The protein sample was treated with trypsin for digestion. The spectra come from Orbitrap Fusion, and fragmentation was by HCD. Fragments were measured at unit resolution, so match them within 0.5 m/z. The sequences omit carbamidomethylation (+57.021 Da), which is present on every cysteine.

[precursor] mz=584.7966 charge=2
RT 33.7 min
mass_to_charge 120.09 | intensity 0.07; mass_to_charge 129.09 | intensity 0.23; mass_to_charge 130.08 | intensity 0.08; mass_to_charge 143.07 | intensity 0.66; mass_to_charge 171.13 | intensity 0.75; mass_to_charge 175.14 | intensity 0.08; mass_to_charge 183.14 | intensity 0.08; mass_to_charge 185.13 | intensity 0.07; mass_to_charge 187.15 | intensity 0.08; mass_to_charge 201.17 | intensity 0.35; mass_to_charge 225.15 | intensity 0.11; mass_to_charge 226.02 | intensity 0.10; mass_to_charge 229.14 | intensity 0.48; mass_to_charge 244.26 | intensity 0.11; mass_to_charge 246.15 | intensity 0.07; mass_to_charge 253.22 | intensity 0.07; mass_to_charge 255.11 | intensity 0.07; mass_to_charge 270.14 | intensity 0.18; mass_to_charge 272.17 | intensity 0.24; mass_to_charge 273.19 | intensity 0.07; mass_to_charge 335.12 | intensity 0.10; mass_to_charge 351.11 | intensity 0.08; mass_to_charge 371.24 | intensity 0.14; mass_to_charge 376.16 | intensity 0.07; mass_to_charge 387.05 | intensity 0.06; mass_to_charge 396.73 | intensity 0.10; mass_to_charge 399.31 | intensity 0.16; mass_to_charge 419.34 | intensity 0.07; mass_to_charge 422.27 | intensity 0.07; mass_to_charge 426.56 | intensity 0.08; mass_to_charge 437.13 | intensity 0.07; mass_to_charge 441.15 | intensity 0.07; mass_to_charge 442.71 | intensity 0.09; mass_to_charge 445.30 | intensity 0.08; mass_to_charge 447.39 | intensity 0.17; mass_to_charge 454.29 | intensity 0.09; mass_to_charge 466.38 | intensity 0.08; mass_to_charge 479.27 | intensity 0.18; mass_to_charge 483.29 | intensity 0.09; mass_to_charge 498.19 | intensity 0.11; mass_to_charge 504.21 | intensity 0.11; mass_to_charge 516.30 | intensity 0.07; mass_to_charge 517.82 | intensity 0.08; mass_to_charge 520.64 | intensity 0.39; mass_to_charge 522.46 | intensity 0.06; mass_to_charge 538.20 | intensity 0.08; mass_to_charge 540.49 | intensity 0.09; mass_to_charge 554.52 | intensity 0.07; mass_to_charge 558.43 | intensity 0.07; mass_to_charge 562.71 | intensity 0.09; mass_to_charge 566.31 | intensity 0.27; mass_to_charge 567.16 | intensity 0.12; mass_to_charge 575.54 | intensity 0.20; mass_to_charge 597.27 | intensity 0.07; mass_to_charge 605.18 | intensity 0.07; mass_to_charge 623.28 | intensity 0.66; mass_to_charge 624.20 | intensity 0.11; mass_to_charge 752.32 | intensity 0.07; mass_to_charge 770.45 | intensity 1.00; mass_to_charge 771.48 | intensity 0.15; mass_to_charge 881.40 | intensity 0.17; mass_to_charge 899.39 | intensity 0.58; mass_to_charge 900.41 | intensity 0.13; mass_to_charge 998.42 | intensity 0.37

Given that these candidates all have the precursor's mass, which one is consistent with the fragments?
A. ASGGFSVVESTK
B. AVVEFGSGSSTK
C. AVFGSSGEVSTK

AVVEFGSGSSTK, listed as B. The matched b and y ions number 2 for A, 11 for B and 4 for C.

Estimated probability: 99%
Identified fragments: 770.45 = y8+ | 171.13 = b2+ | 623.28 = y7+ | 143.07 = a2+ | 899.39 = y9+ | 998.42 = y10+ | 566.31 = y6+ | 129.09 = y1-H2O+ | 270.14 = b3+ | 479.27 = y5+ | 881.40 = y9-H2O+ | 399.31 = b4+ | 771.48 = y8+ iso1 | 371.24 = a4+ | 900.41 = y9+ iso1 | 567.16 = y6+ iso1 | 624.20 = y7+ iso1 | 335.12 = y3+ | 120.09 = immonium F | 422.27 = y4+ | 752.32 = y8-H2O+